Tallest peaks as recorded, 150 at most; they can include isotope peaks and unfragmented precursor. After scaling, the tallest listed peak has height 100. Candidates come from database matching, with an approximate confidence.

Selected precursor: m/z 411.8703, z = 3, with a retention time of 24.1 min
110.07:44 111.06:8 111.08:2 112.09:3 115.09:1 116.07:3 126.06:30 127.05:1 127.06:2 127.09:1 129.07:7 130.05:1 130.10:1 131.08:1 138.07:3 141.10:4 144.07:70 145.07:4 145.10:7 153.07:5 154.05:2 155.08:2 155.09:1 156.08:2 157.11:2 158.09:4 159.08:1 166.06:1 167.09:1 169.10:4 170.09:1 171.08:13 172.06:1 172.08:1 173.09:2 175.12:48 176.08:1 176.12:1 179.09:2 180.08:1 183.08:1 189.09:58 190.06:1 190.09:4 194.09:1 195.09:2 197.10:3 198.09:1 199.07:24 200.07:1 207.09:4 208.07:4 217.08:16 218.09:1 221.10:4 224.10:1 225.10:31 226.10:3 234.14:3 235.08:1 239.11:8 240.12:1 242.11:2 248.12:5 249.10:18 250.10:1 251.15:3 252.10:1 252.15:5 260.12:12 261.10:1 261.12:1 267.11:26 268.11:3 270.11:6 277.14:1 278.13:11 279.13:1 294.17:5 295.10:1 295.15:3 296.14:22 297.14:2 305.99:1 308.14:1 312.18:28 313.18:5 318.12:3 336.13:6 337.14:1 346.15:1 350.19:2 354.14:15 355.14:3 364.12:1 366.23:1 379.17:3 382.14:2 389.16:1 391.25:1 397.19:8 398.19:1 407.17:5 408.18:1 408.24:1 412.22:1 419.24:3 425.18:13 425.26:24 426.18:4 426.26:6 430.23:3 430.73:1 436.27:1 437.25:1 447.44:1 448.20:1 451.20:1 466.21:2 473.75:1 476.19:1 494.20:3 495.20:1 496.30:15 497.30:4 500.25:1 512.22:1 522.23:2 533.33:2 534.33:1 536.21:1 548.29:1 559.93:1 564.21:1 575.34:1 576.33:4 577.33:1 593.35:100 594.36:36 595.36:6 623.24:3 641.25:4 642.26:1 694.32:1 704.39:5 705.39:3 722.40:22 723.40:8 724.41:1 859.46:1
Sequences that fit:
1. DTASHEPALHR (0.99)
Chemical formula: C51H80N18O18
Calculated monoisotopic mass: 1232.5898 Da
Precursor mass error: -0.6 ppm
Bonds covered: 9 of 10
Protein: Autoimmune regulator (AIRE, O43918)
Position in protein: 503-513
Measured neutral mass: 1232.589 Da
Fragment matches:
- 110.07: immonium H
- 111.08: immonium H M+1
- 112.09: immonium R-NH3
- 131.08: internal AS-CO
- 141.10: internal PA-CO
- 145.10: internal TA-CO
- 155.08: internal TA-H2O
- 157.11: y1-H2O
- 158.09: y1-NH3
- 159.08: internal AS
- 169.10: internal PA
- 173.09: internal TA
- 175.12: y1
- 176.12: y1 M+1
- 189.09: a2
- 190.09: a2 M+1
- 197.10: internal SH-CO
- 199.07: b2-H2O
- 200.07: b2-H2O M+1
- 207.09: internal SH-H2O
- 217.08: b2
- 218.09: b2 M+1
- 225.10: internal SH
- 226.10: internal SH M+1
- 239.11: internal HE-CO
- 240.12: internal HE-CO M+1
- 249.10: internal HE-H2O
- 250.10: internal HE-H2O M+1
- 251.15: internal LH
- 267.11: internal HE
- 268.11: internal HE M+1
- 270.11: b3-H2O
- 278.13: internal ASH-H2O
- 279.13: internal ASH-H2O M+1
- 294.17: y2-H2O
- 295.15: y2-NH3
- 296.14: internal ASH
- 297.14: internal ASH M+1
- 312.18: y2
- 313.18: y2 M+1
- 336.13: internal SHE-H2O
- 337.14: internal SHE-H2O M+1
- 354.14: internal SHE
- 355.14: internal SHE M+1
- 397.19: internal TASH
- 398.19: internal TASH M+1
- 408.24: y3-NH3
- 419.24: internal PALH
- 425.18: internal ASHE
- 425.26: y3
- 426.18: internal ASHE M+1
- 426.26: y3 M+1
- 430.23: y7(2+)
- 430.73: y7(2+) M+1
- 451.20: internal SHEP
- 473.75: y8(2+)
- 494.20: b5-H2O
- 495.20: b5-H2O M+1
- 496.30: y4
- 497.30: y4 M+1
- 512.22: b5
- 576.33: y5-NH3
- 577.33: y5-NH3 M+1
- 593.35: y5
- 594.36: y5 M+1
- 595.36: y5 M+2
- 623.24: b6-H2O
- 641.25: b6
- 642.26: b6 M+1
- 704.39: y6-H2O
- 722.40: y6
- 723.40: y6 M+1
- 859.46: y7

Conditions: Taxon: Homo sapiens. Fragmented by HCD.